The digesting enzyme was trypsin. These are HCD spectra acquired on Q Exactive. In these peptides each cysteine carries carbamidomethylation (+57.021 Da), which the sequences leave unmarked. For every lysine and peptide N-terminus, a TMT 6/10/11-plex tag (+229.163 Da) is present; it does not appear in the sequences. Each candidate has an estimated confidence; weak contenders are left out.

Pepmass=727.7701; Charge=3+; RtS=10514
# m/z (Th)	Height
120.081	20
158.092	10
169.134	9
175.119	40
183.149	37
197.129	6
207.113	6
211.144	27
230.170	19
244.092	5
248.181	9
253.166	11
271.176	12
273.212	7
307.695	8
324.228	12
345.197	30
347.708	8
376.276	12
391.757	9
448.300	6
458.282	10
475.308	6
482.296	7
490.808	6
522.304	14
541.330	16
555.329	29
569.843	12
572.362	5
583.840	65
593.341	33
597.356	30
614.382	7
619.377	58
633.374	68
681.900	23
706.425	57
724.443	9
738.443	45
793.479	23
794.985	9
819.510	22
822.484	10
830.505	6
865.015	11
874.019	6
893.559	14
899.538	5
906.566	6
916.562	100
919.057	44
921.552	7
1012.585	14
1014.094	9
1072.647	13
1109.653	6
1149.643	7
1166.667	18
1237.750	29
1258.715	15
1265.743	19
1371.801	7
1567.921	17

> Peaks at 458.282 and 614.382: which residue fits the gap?
A gap of 156.100 fits arginine (R), residue mass 156.101.

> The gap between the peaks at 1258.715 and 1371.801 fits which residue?
Between the peaks lies a gap of 113.086, matching leucine or isoleucine (L/I), for which the residue mass is 113.084.

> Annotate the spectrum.
175.119 [y1 +R], 522.304 [y4 +SFL], 593.341 [y5 +A], 706.425 [y6 +L], 819.510 [y7 +I], 916.562 [y8 +P], 1072.647 [y10 +GV], 1258.715 [y12 +GE], 1371.801 [y13 +L], 1567.921 [y15 +PV], 919.057 [y17++ +LR], 345.197 [b1 +D], 458.282 [b2 +L], 614.382 [b3 +R], 307.695 [b3++], 490.808 [b7++], 1109.653 [b8 +E], 555.329 [b8++], 1166.667 [b9 +G], 583.840 [b9++], 1265.743 [b10 +V], 633.374 [b10++], 681.900 [b11++ +P], 738.443 [b12++ +I], 794.985 [b13++ +L], 830.505 [b14++ +A], 874.019 [b15++ +S], 158.092 [y1-NH3], 271.176 [y2-NH3], 899.538 [y8-NH3], 597.356 [b3-NH3], 347.708 [b4-NH3++], 793.479 [b5-NH3], 906.566 [b6-NH3], 482.296 [b7-NH3++], 1149.643 [b9-NH3], 865.015 [b15-H2O++], 1237.750 [a10], 169.134 [int. PV-CO], 183.149 [int. PI-CO], 197.129 [int. PV], 211.144 [int. PI], 244.092 [int. GEG], 324.228 [int. PIL], 120.081 [Imm-F], 230.170 [whole tag]

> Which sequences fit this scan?
* DLRPVLGEGVPILASFLR	0.99

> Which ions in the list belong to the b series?
b1, b2, b3, b7, b8, b9, b10, b11, b12, b13, b14 and b15.